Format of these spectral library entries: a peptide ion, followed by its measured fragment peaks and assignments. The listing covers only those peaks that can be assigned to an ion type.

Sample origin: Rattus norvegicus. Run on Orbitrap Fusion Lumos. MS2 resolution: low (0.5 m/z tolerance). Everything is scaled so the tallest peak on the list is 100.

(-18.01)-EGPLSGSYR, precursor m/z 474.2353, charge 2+
* 136.1=20 (immonium Y)
* 158.1=10 (y1-NH3)
* 169.1=9 (b2)
* 175.1=33 (y1)
* 238.1=7 (a3)
* 266.1=71 (b3)
* 320.1=6 (y2-H2O)
* 321.1=15 (y2-NH3)
* 338.2=14 (y2)
* 351.2=15 (a4)
* 408.2=10 (y3-NH3)
* 425.2=10 (y3)
* 438.2=7 (a5)
* 448.2=7 (b5-H2O)
* 464.2=6 (y4-H2O)
* 466.3=9 (b5)
* 482.2=84 (y4)
* 483.2=19 (y4 M+1)
* 495.3=15 (a6)
* 551.3=12 (y5-H2O)
* 569.3=100 (y5)
* 570.3=29 (y5 M+1)
* 682.3=17 (y6)
* 683.4=8 (y6 M+1)
Posterior probability: 99%

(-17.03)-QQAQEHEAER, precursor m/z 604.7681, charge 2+
* 175.1=58 (y1)
* 212.0=20 (a2)
* 240.1=97 (b2)
* 304.1=13 (y2)
* 311.1=47 (b3)
* 321.2=22 (y5++)
* 375.2=62 (y3)
* 376.1=17 (y3 M+1)
* 439.2=17 (b4)
* 485.4=40 (y8++)
* 504.2=57 (y4)
* 505.2=20 (y4 M+1)
* 596.2=32 (precursor-H2O++)
* 641.2=100 (y5)
* 642.3=24 (y5 M+1)
* 770.3=69 (y6)
* 771.1=20 (y6 M+1)
* 834.3=17 (b7)
* 898.3=20 (y7)
* 969.4=19 (y8)
Posterior probability: 99%

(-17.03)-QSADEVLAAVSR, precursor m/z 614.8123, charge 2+
* 158.1=9 (y1-NH3)
* 175.1=25 (y1)
* 199.1=7 (b2)
* 242.1=10 (a3)
* 245.1=78 (y2-NH3)
* 252.1=9 (b3-H2O)
* 262.2=39 (y2)
* 270.1=16 (b3)
* 361.1=25 (y3)
* 385.1=76 (b4)
* 386.1=15 (b4 M+1)
* 414.2=8 (y4-H2O)
* 432.2=41 (y4)
* 433.2=10 (y4 M+1)
* 486.1=12 (a5)
* 503.2=100 (y5)
* 504.3=14 (y5 M+1)
* 514.1=60 (b5)
* 515.2=9 (b5 M+1)
* 550.3=7 (y11-H2O++)
* 595.2=9 (b6-H2O)
* 598.3=9 (y6-H2O)
* 715.5=57 (y7)
* 716.4=18 (y7 M+1)
* 844.5=17 (y8)
* 959.5=8 (y9)
Posterior probability: 99%

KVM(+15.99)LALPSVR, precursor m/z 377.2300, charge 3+
* 157.1=15 (y1-H2O)
* 175.1=58 (y1)
* 200.2=8 (a2)
* 257.1=10 (y2-NH3)
* 274.1=11 (y2)
* 344.2=10 (y3-NH3)
* 361.2=53 (y3)
* 362.1=13 (y3 M+1)
* 375.1=17 (b3)
* 440.2=13 (y4-H2O)
* 441.2=16 (y4-NH3)
* 458.2=100 (y4)
* 459.2=27 (y4 M+1)
* 488.3=21 (b4)
* 559.2=12 (b5)
* 571.3=7 (y5)
Posterior probability: 99%

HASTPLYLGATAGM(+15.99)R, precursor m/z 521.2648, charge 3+
* 136.1=100 (immonium Y)
* 157.0=12 (y1-H2O)
* 175.1=34 (y1)
* 199.2=12 (b4++)
* 209.1=30 (b2)
* 379.2=24 (y3)
* 397.2=33 (b4)
* 433.1=17 (y4-NH3 or b8-H2O++)
* 442.2=14 (b8++)
* 450.2=15 (y4)
* 607.3=59 (b6)
* 608.3=23 (b6 M+1)
* 679.3=32 (y7)
* 680.3=16 (y7 M+1)
* 770.3=35 (b7)
Posterior probability: 99%